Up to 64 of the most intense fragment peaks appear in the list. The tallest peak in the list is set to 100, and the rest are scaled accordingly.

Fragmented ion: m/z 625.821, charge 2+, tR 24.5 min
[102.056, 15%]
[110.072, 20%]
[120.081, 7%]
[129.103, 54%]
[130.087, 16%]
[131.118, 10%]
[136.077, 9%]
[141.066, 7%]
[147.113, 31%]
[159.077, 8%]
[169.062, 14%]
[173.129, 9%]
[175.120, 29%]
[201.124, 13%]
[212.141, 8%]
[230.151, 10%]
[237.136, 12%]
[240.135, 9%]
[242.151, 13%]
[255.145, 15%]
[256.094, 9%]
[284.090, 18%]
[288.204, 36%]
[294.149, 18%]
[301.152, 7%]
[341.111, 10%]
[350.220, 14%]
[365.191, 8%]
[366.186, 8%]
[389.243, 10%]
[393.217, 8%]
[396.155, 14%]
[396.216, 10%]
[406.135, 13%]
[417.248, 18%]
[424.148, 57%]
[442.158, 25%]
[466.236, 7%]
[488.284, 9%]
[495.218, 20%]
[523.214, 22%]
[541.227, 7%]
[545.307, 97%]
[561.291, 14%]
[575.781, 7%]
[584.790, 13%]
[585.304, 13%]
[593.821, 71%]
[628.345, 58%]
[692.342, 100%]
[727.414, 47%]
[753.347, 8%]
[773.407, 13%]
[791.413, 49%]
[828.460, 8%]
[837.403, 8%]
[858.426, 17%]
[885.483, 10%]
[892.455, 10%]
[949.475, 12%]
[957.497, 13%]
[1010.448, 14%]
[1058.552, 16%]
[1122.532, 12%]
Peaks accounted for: 102.06: immonium E | 129.10: y1-H2O | 130.09: y1-NH3 | 147.11: y1 | 230.15: y2-CH4SO | 294.15: y2 | 301.15: b3 | 365.19: b7 2+ | 393.22: y3 | 593.82: precursor-CH4SO 2+ | 773.41: y7-CH4SO | 837.40: y7 | 858.43: b8 | 957.50: b9 | 1122.53: y10
Peptide: KGDLSVEEVM[+15.9949]K (probable, 90%)
PTMs: oxidation on M10 | Chemical formula: C52H91N13O20S | Calculated mass: 1249.6224 Da | Matched intensity: 24% | Source protein: Uncharacterized protein KIAA1143 (KIAA1143, Q96AT1) | Location: 64-74 | Measured neutral mass: 1249.627 Da | Residues the ladder does not order: G2-D3, S5-E7

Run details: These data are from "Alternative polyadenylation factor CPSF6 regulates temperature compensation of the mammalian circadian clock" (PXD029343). Sample species: Homo sapiens. The protease here was trypsin. Instrument: Q Exactive HF, HCD.